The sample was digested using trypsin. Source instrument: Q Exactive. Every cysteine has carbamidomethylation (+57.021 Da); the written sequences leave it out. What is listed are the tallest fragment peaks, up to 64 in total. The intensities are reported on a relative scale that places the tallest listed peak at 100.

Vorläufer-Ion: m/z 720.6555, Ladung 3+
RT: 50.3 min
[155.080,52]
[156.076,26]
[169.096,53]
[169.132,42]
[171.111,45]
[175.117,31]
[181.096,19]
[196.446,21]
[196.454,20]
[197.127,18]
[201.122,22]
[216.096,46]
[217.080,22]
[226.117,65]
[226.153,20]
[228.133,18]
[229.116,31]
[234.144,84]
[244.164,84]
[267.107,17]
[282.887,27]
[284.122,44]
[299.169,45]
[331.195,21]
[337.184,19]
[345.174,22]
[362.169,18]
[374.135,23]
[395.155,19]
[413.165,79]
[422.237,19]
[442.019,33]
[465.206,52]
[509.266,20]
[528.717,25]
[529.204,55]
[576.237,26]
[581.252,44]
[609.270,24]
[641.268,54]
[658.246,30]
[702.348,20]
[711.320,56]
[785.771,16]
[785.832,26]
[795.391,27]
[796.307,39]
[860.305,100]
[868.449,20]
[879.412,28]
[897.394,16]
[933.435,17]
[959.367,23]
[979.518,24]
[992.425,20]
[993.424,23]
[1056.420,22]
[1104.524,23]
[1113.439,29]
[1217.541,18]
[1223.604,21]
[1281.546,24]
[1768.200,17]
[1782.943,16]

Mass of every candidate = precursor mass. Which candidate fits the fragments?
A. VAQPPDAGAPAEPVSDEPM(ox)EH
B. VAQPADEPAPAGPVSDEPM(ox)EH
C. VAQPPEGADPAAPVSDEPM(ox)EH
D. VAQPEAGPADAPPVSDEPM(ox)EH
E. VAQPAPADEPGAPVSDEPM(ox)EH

Option B.

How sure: 99%
Identified fragments:
y1	156.08
y4	529.20
y5	658.25
y7	860.31
y8	959.37
y9	1056.42
y9²⁺	528.72
y10	1113.44
y12	1281.55
y12²⁺	641.27
b2	171.11
b3	299.17
b7	711.32
b9	879.41
b12	1104.52
y2-H2O	267.11
y4-CH4SO	465.21
y7-CH4SO	796.31
y9-CH4SO	992.43
y12-CH4SO	1217.54
y12-CH4SO²⁺	609.27
internal PAG	226.12
internal PAD	284.12
internal PAPA	337.18
internal EPM(ox)	374.14
internal PADE	413.17
internal PAGPV	422.24
internal PAGPVS	509.27
internal PADEPA	581.25
y9-CH4SO+i	993.42